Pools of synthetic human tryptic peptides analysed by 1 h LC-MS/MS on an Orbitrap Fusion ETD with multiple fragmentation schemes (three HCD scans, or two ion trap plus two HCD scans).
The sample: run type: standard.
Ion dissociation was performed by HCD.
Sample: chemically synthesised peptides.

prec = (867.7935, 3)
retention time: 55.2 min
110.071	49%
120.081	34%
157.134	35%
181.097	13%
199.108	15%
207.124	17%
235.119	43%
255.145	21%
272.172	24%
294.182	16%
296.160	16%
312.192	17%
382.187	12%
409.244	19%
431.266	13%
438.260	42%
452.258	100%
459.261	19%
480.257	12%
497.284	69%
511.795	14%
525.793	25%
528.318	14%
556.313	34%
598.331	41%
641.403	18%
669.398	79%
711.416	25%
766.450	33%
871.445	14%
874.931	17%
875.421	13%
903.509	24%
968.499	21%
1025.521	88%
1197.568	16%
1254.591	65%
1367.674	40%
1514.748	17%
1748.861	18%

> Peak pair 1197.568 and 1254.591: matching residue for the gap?
The gap comes to 57.023. The residue that fits is glycine (G), residue mass 57.021.

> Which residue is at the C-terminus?
Arginine (R)

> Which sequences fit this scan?
1) ALPPTLFLPHFLGGDGPC(cam)LTPQPR | confident, 99%

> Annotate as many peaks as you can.
- 110.071: imm(H)
- 120.081: imm(F)
- 157.134: a2+
- 181.097: PT-H2O internal
- 199.108: PT internal
- 207.124: PH-CO internal
- 235.119: PH internal
- 255.145: y2-NH3+
- 272.172: y2+
- 294.182: PTL-H2O internal
- 296.160: PPT internal
- 312.192: PTL internal
- 382.187: PHF internal
- 409.244: LPPT internal
- 459.261: PTLF internal
- 480.257: y4-NH3+
- 497.284: y4+
- 556.313: PPTLF internal
- 598.331: y5+
- 669.398: PPTLFL internal
- 711.416: y6+
- 871.445: y7+
- 874.931: y16++
- 968.499: y8+
- 1025.521: y9+
- 1197.568: y11+
- 1254.591: y12+
- 1367.674: y13+
- 1514.748: y14+
- 1748.861: y16+

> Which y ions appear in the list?
y2, y4, y5, y6, y7, y8, y9, y11, y12, y13, y14 and y16.

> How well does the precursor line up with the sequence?
Theory gives m/z 867.7931; the error is then +0.5 ppm.

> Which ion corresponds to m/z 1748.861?
It is y16+ at m/z 1748.861: the last 16 residues (PHFLGGDGPCLTPQPR), charge 1+.